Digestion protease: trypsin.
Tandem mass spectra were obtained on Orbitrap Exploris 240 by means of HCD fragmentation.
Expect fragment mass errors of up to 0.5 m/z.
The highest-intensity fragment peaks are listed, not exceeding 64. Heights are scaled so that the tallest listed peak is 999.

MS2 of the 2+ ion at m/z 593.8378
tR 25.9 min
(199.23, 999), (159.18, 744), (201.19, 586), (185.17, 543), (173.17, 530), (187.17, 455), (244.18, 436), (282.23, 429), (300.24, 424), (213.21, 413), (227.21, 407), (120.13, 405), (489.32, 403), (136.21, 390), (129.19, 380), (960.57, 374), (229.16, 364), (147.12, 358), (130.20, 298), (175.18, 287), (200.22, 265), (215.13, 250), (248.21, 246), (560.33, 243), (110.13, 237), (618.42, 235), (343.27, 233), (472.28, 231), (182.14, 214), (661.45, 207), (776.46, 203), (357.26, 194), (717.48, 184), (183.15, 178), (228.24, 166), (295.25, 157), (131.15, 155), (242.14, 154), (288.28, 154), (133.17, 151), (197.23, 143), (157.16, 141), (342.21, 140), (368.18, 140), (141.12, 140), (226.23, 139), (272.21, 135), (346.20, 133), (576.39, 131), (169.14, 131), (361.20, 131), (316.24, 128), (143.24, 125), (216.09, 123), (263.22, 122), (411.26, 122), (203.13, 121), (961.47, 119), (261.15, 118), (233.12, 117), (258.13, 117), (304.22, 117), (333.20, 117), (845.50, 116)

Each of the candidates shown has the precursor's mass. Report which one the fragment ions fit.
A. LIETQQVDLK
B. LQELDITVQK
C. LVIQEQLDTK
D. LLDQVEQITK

Choice D, LLDQVEQITK. Compare the matched b and y ions: 3 for A, 2 for B, 3 for C and 10 for D.

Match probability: 0.99
Fragment assignments:
199.23 → a2
227.21 → b2
489.32 → y4
129.19 → y1-18
960.57 → y8
147.12 → y1
248.21 → y2
618.42 → y5
343.27 → y3-18
717.48 → y6
342.21 → b3
361.20 → y3
961.47 → y8 13C
845.50 → y7